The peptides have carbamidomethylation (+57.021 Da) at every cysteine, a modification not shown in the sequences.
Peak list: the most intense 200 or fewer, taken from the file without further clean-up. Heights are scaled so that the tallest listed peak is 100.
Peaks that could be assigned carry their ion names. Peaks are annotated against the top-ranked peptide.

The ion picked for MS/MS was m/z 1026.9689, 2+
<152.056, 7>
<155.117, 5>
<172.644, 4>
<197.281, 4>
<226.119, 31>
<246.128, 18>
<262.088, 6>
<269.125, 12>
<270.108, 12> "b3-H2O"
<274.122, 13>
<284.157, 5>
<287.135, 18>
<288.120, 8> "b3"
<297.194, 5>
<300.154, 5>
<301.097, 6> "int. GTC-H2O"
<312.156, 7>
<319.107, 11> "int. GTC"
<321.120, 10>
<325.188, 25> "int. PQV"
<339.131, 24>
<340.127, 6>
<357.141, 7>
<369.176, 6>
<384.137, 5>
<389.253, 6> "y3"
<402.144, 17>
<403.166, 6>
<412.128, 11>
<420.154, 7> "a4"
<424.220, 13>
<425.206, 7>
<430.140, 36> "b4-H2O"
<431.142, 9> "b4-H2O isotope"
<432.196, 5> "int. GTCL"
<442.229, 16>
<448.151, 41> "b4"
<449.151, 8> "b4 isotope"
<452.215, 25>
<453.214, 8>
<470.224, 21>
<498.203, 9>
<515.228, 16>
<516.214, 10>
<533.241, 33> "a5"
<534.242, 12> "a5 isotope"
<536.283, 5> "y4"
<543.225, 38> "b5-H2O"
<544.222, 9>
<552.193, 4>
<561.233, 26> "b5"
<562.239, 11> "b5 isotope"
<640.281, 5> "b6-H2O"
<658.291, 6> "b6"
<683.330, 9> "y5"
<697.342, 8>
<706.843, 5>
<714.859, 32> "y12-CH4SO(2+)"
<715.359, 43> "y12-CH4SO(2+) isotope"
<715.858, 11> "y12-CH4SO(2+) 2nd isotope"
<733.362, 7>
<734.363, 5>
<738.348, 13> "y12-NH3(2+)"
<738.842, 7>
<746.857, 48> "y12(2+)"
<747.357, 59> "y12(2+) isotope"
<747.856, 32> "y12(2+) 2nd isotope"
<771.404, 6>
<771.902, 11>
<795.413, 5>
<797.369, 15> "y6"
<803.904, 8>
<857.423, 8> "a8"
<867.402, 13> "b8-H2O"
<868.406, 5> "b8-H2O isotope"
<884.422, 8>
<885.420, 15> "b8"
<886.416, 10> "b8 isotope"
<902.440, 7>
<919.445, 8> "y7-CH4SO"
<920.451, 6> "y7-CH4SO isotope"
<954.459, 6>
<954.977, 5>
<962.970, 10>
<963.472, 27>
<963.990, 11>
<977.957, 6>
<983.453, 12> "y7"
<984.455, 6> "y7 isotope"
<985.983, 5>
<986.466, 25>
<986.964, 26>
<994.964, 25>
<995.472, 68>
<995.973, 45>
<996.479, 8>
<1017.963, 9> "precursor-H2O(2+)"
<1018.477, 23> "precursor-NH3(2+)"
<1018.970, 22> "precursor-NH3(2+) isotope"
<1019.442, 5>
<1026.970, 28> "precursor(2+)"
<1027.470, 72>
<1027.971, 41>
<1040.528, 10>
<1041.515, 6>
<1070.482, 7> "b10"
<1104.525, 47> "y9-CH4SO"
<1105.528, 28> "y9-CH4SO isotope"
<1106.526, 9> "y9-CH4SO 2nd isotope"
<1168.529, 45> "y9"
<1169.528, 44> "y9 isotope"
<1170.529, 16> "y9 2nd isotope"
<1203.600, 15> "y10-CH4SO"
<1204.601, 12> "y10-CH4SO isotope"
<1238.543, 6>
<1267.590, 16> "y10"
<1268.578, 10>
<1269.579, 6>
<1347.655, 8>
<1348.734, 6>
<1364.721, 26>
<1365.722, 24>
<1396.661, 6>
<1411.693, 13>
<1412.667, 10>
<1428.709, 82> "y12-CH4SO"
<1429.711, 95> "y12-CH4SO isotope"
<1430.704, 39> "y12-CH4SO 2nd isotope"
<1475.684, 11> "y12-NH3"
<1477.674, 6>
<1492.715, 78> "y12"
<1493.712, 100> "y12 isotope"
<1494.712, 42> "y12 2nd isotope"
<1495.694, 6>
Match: EGTCLPQVGQWNM(+15.99)M(+15.99)NKK, 99%
Modified residues: oxidation on M13 and oxidation on M14; Theoretical neutral mass: 2051.9227 Da; Error: +0.3 ppm; Bond coverage: 11 of 16; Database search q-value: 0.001; Residues the ladder does not order: E1-T3, G9-Q10, N15-K17

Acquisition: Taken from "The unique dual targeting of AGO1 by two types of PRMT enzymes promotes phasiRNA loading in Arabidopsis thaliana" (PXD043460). Taxonomy: Arabidopsis thaliana. The study examines arginine methylation of the Arabidopsis silencing effector AGO1 and the PRMT enzymes responsible. An AGO1 protein band excised from SDS-PAGE was digested and analysed by LC-MS/MS to map symmetric and asymmetric arginine dimethylation sites. The peptides come from proteins digested with trypsin. Measured on Q Exactive.